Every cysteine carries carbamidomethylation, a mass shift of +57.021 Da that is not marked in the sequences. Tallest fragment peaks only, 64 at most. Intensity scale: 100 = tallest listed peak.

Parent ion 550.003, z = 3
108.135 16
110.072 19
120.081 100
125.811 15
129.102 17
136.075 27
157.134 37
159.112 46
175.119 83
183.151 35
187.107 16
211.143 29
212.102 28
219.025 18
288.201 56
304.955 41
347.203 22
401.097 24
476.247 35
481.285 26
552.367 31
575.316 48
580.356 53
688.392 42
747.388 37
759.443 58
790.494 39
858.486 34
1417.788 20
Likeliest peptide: RLPNVPIVALVETAR
Posterior probability: 0.99
PTMs: none
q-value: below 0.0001
Protein: Citrate lyase subunit beta (mcl1, A0A045K5Y1)
Taxon: Mycobacterium tuberculosis
Neutral mass: 1646.987 Da
Residues whose order the peaks leave open: R1-N4, P6-I7, T13-A14
Fragment ions: y1 = 175.119; y3 = 347.203; y4 = 476.247; b4 = 481.285; y5 = 575.316; b5 = 580.356; y6 = 688.392; y7 = 759.443; b7 = 790.494

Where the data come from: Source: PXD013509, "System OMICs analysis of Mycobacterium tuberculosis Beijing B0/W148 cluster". The origin of the sample is Mycobacterium tuberculosis. Proteogenomic and multi-omics characterisation of Mycobacterium tuberculosis strain RUS_B0, a representative of the Beijing B0/W148 cluster, compared with reference strain H37Rv. Label-free proteomics of cultured cells was combined with genome and RNA-seq data to find expression differences, correct gene start sites and identify new genes; the H37Rv proteome came from a separate dataset. Sample conditions: material: cells; medium: Middlebrook 7H9 with OADC; extract: whole-cell lysate, in-gel trypsin digest. Proteolysis was carried out with trypsin. What were the spectra measured on? Q Exactive.